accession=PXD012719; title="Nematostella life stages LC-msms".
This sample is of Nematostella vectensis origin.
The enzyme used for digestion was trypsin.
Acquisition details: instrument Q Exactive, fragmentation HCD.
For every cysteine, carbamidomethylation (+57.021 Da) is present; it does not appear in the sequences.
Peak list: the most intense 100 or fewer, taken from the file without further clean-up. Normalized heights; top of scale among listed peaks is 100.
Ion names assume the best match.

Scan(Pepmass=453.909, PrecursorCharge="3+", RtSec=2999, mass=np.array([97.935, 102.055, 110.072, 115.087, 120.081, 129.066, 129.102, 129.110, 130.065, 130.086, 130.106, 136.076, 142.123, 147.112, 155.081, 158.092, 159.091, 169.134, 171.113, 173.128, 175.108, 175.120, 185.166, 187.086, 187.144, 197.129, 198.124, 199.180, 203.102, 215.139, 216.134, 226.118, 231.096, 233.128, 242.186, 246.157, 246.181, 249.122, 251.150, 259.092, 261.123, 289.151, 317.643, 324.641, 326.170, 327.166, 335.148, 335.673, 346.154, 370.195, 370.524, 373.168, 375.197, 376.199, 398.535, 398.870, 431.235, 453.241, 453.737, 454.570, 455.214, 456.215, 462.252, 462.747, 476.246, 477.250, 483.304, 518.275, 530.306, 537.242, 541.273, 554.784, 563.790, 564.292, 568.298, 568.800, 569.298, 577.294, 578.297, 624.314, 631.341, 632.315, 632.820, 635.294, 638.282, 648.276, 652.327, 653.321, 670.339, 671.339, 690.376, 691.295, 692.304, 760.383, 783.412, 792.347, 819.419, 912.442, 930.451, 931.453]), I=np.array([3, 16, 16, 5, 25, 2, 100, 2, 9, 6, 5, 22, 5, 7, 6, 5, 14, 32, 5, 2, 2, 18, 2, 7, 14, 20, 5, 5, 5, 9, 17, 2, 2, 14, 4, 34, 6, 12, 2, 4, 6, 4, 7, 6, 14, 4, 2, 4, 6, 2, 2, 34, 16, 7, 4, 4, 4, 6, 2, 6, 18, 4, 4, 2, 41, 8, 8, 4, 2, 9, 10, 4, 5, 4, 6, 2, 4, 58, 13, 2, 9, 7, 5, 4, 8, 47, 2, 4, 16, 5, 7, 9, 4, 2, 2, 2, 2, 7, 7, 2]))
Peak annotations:
y_1	175.120
y_2	246.157
y_3	375.197
y_4	476.246
y_5	577.294
y_5^2+	289.151
y_6	690.376
y_7	819.419
b_2	216.134
b_6	670.339
b_6^2+	335.673
y_1-NH3	158.092
y_8-H2O	930.451
y_10-H2O^2+	563.790
b_2-H2O	198.124
b_6-H2O	652.327
internal-PVE	326.170
internal-PVEE	455.214
internal-PVEEL	568.298
imm(E)	102.055
y_3 isotope	376.199
internal-PVEE isotope	456.215
y_4 isotope	477.250
y_10-H2O^2+ isotope	564.292
internal-PVEEL isotope	569.298
y_5 isotope	578.297
b_6 isotope	671.339
y_8-H2O isotope	931.453
Ranking:
  SKPVEELTTEAR - near certain, 98%
Mods: none | Elemental formula: C57H98N16O22 | Calculated mass: 1358.7042 Da | Bond coverage: 8 of 11 | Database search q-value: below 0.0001 | From protein: Uncharacterized protein (NEMVEDRAFT_v1g236578, A7RRT7) | Protein positions: 100-111 | Organism: Nematostella vectensis | Measured neutral mass: 1358.705 Da | Order not fixed by the main ion series: S1-K2, P3-E5